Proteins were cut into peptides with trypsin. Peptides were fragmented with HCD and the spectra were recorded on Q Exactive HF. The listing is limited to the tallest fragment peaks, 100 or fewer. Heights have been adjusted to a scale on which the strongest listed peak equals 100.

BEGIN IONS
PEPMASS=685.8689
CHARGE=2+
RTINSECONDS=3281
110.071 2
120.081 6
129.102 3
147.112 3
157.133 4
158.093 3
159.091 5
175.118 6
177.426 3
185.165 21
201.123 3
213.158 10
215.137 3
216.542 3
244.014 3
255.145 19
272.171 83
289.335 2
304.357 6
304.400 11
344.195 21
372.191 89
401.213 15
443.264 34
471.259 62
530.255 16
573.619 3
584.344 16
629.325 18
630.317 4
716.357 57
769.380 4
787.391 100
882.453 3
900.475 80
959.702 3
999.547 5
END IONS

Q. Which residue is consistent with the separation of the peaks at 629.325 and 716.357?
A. The residue matching the gap of 87.032 is serine (S), residue mass 87.032.

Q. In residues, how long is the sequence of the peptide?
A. Residues: 12.

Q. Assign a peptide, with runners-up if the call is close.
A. [-17.0265]-QFLVLASVEEPR (near certain, 99%)

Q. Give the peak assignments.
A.
immonium F: 120.081
y1-NH3: 158.093
y1: 175.118
LV-CO internal: 185.165
LV internal: 213.158
y2-NH3: 255.145
y2: 272.171
a3: 344.195
b3: 372.191
y3: 401.213
a4: 443.264
b4: 471.259
y4: 530.255
b5: 584.344
y5: 629.325
y6: 716.357
y7-H2O: 769.380
y7: 787.391
y8: 900.475
y9: 999.547

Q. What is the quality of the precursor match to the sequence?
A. The m/z should be 685.8694 in theory, so the error is -0.7 ppm.

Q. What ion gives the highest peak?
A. m/z 787.391 is identified as y7, representing the last 7 residues (ASVEEPR), charge 1+.

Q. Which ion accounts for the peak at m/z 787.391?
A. The signal at m/z 787.391 is annotated y7: the last 7 residues (ASVEEPR), charge 1+.

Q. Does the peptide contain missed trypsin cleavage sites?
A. Zero missed sites.